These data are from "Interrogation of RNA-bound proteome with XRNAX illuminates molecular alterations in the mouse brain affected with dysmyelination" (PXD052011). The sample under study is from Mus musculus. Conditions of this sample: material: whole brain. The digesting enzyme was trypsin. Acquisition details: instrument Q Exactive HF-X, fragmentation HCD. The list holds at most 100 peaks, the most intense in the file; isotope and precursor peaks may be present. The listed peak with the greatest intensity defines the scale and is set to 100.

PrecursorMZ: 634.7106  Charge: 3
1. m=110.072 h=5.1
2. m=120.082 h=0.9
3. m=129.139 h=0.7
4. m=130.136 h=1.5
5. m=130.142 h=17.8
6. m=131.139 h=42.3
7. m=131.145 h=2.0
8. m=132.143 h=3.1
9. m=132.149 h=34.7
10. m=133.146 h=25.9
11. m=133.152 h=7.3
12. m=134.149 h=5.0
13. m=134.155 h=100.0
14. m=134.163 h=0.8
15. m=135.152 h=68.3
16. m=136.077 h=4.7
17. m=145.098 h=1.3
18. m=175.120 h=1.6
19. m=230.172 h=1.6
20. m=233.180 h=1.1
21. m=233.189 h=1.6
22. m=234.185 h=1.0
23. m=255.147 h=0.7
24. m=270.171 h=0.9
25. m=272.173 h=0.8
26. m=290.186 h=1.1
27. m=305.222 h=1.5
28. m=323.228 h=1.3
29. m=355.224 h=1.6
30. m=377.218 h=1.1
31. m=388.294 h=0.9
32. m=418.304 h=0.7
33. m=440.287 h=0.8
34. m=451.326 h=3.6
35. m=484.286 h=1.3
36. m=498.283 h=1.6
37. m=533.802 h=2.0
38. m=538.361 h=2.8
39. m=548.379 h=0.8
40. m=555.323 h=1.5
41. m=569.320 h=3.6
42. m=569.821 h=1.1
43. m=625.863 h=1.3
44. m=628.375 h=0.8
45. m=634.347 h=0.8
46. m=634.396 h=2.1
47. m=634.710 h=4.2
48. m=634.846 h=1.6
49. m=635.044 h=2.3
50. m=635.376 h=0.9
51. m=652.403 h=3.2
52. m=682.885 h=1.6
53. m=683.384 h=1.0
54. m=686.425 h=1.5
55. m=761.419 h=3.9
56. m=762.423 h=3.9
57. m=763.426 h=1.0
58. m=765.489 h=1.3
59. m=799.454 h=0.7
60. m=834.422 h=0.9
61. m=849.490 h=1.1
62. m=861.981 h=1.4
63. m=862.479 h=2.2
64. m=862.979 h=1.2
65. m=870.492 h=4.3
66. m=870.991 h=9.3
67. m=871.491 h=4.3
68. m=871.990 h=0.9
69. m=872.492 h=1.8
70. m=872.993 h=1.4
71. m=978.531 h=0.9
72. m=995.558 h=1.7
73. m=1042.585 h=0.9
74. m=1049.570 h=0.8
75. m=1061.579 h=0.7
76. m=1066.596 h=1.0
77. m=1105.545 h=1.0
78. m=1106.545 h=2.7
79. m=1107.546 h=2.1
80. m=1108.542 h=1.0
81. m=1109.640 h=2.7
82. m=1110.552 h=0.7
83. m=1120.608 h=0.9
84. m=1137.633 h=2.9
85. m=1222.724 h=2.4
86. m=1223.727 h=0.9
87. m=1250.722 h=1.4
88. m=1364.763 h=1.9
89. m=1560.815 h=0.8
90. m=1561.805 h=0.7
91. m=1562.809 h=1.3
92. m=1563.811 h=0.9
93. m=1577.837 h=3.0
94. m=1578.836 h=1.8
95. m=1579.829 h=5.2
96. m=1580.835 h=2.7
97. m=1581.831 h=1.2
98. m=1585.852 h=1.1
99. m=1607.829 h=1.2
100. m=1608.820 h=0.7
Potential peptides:
* [TMTpro]-LREYEAALNSK[TMTpro]: 99%
Mods: a TMTpro tag on the N-terminus and a TMTpro tag on K11; Formula: C72[13C]14H142N18[15N]4O25; Theoretical neutral mass: 1901.0868 Da; Share of listed intensity explained: 78%; Backbone bonds with an ion: 7 of 10; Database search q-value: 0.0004; Protein match: Lamin-B1 (Lmnb1, P14733); Taxon: Mus musculus
Peak assignments:
129.14	reporter ion
130.14	reporter ion
130.14	reporter ion
131.14	reporter ion
131.15	reporter ion
132.14	reporter ion
132.15	reporter ion
133.15	reporter ion
133.15	reporter ion
134.15	reporter ion
134.16	reporter ion
135.15	reporter ion
136.08	Imm-Y
418.30	b1+
451.33	y1+
498.28	b5++
533.80	b6++
538.36	y2+
569.32	b7++
569.82	b7++ isotope
625.86	b8++
634.71	precursor+++
635.04	precursor+++ isotope
635.38	precursor+++ 2nd isotope
652.40	y3+
682.89	b9++
683.38	b9++ isotope
686.43	b3-NH3+
765.49	y4+
849.49	b4-NH3+
978.53	b5-NH3+
995.56	b5+
1049.57	b6-NH3+
1066.60	b6+
1109.64	a7+
1120.61	b7-NH3+
1137.63	b7+
1222.72	a8+
1223.73	a8+ isotope
1250.72	b8+
1364.76	b9+